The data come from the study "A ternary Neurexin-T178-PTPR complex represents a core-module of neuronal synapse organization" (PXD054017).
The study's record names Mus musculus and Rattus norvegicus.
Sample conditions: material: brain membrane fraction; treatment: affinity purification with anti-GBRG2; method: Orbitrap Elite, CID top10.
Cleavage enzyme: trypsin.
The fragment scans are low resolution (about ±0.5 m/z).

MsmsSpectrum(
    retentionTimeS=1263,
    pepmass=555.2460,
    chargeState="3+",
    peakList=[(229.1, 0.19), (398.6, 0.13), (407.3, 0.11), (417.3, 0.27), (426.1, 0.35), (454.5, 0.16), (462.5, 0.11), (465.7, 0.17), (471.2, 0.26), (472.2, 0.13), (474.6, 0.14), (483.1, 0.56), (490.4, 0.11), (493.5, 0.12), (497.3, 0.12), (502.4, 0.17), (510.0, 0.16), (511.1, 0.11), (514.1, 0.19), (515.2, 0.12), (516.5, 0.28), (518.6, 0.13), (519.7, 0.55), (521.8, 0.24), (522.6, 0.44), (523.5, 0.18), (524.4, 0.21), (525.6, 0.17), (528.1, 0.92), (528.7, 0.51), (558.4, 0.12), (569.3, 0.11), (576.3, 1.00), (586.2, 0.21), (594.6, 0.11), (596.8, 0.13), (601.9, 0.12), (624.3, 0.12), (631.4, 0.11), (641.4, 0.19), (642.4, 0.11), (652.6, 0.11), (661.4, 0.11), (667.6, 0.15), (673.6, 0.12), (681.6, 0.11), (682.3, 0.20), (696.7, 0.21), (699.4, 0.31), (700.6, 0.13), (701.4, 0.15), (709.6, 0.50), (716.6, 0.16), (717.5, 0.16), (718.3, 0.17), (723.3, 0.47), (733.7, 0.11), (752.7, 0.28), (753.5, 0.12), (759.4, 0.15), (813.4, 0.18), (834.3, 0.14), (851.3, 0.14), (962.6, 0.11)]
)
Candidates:
1) VENENLNQM[Oxidation]GDQEK | 99%
Elemental formula: C65H106N20O29S
Theoretical neutral mass: 1662.7155 Da
Explained intensity: 33%
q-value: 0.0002
Neutral mass: 1662.716 Da
Residues the ladder does not order: V1-E2, G10-E13
Identified fragments: 576.3 y5 | 723.3 y6 | 851.3 y7 | 426.1 y7++ | 483.1 y8++ | 596.8 y10++ | 661.4 y11++ | 718.3 y12++ | 229.1 b2 | 586.2 b5 | 699.4 b6 | 813.4 b7 | 407.3 b7++ | 471.2 b8++ | 759.4 b13++ | 682.3 b6-NH3